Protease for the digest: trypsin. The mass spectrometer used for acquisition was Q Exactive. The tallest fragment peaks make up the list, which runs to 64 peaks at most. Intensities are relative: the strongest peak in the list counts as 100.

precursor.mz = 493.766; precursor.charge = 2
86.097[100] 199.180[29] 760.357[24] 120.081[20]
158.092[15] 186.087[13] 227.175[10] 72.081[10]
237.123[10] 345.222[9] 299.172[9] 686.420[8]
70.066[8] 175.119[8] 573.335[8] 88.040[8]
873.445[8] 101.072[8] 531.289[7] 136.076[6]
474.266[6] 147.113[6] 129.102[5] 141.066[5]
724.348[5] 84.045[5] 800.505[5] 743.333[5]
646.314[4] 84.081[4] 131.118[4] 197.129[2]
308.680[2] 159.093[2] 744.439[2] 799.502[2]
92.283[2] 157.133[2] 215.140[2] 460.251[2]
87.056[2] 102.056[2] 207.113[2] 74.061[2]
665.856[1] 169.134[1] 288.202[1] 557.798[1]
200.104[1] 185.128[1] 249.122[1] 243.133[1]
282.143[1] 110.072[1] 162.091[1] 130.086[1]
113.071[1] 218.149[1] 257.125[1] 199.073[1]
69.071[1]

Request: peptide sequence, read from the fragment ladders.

The precursor is at m/z 493.766, its charge is 2+, and its neutral mass is 985.517 Da.

y series, C-terminal residue first, counted from water plus a proton (19.018):
y1 175.119: +156.101 = R
y2 288.202: +113.083 = L/I
y3 345.222: +57.020 = G
y4 460.251: +115.029 = D
y5 531.289: +71.038 = A
y6 646.314: +115.025 = D
y7 760.357: +114.043 = N
y8 873.445: +113.088 = L/I
Remainder from the last y ion to MH+: 113.08 = L/I

The matched peptide is ILNDADGLR, calculated mass 985.519 Da. Note that the steps do not separate L from I.

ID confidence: secure
What each peak is:
- imm(L/I), 86.097
- a2, 199.180
- y7, 760.357
- y1-NH3, 158.092
- b2, 227.175
- y3, 345.222
- y1, 175.119
- imm(D), 88.040
- y8, 873.445
- y5, 531.289
- y7-NH3, 743.333
- y6, 646.314
- y4, 460.251
- imm(N), 87.056
- y2, 288.202
Probable second peptide in the scan: NALLVANAAK (2+, m/z 492.80): y1 147.113, b2 186.087, y2 218.149, b3 299.172, y5 474.266, y6 573.335, y7 686.420, y8 799.502